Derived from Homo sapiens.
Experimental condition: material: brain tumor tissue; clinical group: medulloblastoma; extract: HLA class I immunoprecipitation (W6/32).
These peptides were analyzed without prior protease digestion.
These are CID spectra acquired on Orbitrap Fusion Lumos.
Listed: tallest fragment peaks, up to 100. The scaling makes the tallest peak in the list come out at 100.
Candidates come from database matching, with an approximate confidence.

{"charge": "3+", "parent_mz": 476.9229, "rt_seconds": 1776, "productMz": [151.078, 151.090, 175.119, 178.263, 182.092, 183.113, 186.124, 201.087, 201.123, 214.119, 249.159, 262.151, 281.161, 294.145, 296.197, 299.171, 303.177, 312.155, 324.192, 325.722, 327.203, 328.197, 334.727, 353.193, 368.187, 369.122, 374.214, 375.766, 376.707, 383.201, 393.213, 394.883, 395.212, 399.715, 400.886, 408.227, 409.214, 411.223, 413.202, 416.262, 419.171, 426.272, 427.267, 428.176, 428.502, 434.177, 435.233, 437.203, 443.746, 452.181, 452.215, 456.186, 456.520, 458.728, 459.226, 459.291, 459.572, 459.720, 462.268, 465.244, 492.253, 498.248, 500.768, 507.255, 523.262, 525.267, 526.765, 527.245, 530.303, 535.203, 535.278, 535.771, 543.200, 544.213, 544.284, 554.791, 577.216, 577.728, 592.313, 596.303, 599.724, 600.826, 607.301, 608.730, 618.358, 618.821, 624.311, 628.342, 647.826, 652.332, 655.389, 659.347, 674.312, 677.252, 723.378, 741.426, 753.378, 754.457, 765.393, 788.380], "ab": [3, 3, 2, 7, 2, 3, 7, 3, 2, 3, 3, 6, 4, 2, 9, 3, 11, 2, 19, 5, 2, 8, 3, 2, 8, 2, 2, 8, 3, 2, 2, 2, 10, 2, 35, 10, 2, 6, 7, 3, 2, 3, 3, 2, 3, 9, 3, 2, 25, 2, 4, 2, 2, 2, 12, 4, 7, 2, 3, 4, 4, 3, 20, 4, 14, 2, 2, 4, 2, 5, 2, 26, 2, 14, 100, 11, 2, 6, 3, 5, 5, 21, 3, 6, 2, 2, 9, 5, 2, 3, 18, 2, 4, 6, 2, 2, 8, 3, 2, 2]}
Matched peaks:
y1	175.119
y2	303.177
y3	416.262
y4	530.303
y5	659.347
y6(2+)	408.227
y7(2+)	443.746
y8(2+)	500.768
y9(2+)	544.284
y10(2+)	600.826
y10(3+)	400.886
b9(2+)	507.255
y6-17(2+)	399.715
y7-17(2+)	435.233
y8-17(2+)	492.253
y9-18(2+)	535.278
y9-17(2+)	535.771
y10-17(2+)	592.313
b3-18	324.192
b4-18	411.223
b5-18	525.267
b6-18	596.303
b7-18(2+)	376.707
b9-18(2+)	498.248
b10-18(2+)	554.791
b11-18(2+)	618.821
a2	201.123
Proposed peptides:
1. EVISNARENIQR, 99%
Elemental formula: C58H101N21O21
Calculated mass: 1427.7481 Da
Mass error: -0.9 ppm
Intensity explained: 51%
Species: Homo sapiens